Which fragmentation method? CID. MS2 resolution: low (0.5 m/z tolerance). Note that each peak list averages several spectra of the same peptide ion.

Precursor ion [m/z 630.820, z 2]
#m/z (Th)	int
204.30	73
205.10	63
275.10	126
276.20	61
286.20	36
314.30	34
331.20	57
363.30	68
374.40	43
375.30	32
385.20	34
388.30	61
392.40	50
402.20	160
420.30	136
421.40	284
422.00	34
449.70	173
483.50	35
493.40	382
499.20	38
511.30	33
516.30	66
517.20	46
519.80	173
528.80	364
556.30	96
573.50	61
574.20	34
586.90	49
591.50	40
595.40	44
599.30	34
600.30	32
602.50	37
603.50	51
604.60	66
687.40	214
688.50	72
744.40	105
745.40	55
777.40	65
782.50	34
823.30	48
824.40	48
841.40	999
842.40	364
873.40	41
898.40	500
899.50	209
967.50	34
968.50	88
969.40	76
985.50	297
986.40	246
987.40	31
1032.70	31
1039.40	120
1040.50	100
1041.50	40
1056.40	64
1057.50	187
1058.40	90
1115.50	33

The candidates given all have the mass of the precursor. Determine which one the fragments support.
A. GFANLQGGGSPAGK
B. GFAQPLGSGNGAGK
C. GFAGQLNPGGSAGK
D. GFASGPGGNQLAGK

The answer is D. Per candidate, the matched b and y ions number 15 for A, 11 for B, 17 for C and 24 for D.

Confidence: 99%
Peak assignments: 204.30 = y2, 275.10 = y3, 363.30 = b4, 388.30 = y4, 402.20 = b5-18, 420.30 = b5, 421.40 = y9^2, 449.70 = y10^2, 493.40 = y11^2, 516.30 = y5, 519.80 = y12-18^2, 528.80 = y12^2, 556.30 = b7-18, 574.20 = b7, 602.50 = y13^2, 687.40 = y7, 688.50 = y7+i, 744.40 = y8, 824.40 = y9-17, 841.40 = y9, 842.40 = y9+i, 873.40 = b10, 898.40 = y10, 899.50 = y10+i, 967.50 = y11-18, 968.50 = b11-18 or y11-17, 985.50 = y11, 1039.40 = b12-18 or y12-17, 1056.40 = y12, 1057.50 = b12, 1058.40 = b12+i